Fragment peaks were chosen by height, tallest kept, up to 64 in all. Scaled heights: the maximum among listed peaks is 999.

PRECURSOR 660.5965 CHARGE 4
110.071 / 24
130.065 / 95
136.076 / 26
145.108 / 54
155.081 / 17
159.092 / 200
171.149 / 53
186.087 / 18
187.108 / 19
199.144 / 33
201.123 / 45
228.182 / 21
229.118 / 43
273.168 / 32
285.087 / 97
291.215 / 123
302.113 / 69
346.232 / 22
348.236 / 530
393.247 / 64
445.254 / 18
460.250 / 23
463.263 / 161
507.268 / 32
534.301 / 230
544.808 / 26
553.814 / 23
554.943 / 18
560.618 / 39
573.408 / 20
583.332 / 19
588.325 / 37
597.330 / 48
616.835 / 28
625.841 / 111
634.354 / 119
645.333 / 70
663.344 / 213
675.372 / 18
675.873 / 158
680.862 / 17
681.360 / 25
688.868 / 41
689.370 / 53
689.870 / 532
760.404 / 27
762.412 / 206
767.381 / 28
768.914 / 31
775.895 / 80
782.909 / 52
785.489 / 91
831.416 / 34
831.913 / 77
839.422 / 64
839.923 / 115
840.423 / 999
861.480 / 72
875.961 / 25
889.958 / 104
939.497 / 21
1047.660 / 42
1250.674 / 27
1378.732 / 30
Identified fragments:
  291.215 y1 +K(itraq4)
  348.236 y2 +G
  463.263 y3 +D
  534.301 y4 +A
  663.344 y5 +E
  762.412 y6 +V
  861.480 y7 +V
  767.381 y13²⁺
  573.408 b2 +(itraq4)-K(itraq4)R
  785.489 b4 +PD
  393.247 b4²⁺
  553.814 b7²⁺ +FSS
  597.330 b8²⁺ +S
  1250.674 b9 +G
  625.841 b9²⁺
  1378.732 b10 +Q
  689.870 b10²⁺
  460.250 b10³⁺
  782.909 b11²⁺ +W
  840.423 b12²⁺ +D
  560.618 b12³⁺
  889.958 b13²⁺ +V
  939.497 b14²⁺ +V
  445.254 y3-H2O
  645.333 y5-H2O
  544.808 b7-H2O²⁺
  588.325 b8-H2O²⁺
  616.835 b9-H2O²⁺
  680.862 b10-H2O²⁺
  681.360 b10-NH3²⁺
  831.416 b12-H2O²⁺
  831.913 b12-NH3²⁺
  171.149 internal VV-CO
  186.087 internal GQ
  199.144 internal VV
  201.123 internal VE-CO
  229.118 internal VE
  302.113 internal WD
  159.092 imm W
  145.108 tag ion
Peptide: (itraq4)-K(itraq4)RPDFSSSGQWDVVVEADGK(itraq4) (99%)
Elemental formula: C108[13C]9H183N30[15N]3O36; Precursor mass error: -5.6 ppm; Share of listed intensity explained: 79%; Bond coverage: 15 of 19; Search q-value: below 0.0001; Stretches of unproven order: K1-R2, P3-D4, F5-S7

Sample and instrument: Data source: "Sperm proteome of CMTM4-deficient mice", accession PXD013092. In terms of species, the sample is from Mus musculus. The enzyme used for digestion was trypsin. The experiment used Q Exactive as its mass spectrometer.